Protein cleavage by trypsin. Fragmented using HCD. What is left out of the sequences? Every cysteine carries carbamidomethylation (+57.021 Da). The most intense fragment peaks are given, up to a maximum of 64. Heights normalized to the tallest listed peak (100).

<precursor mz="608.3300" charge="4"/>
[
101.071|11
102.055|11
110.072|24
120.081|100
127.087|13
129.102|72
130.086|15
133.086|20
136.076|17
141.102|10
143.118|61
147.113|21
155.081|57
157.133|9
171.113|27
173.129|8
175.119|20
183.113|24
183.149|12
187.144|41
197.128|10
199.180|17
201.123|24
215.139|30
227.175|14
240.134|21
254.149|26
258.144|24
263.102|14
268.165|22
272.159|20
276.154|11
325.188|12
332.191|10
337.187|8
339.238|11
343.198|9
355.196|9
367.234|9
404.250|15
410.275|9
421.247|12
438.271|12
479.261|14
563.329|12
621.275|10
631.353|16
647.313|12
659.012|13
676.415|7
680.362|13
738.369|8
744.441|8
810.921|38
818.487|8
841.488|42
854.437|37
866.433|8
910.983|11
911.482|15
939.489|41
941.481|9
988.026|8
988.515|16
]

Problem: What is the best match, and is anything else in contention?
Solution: GLTLAPGLSPARPLFGSDFEKEK
Estimated probability: 99%

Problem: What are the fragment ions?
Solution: 102.06 imm E, 120.08 imm F, 129.10 y1-18, 130.09 y1-17, 143.12 a2, 147.11 y1, 171.11 b2, 254.15 b3-18, 258.14 y2-18, 268.17 PGL internal, 272.16 b3, 276.15 y2, 355.20 PGLS internal, 367.23 b4-18, 404.25 y3, 438.27 b5-18, 659.01 y18^3+, 680.36 y5, 810.92 y14^2+, 854.44 y15^2+, 910.98 y16^2+, 911.48 y16^2+ M+1, 939.49 y17^2+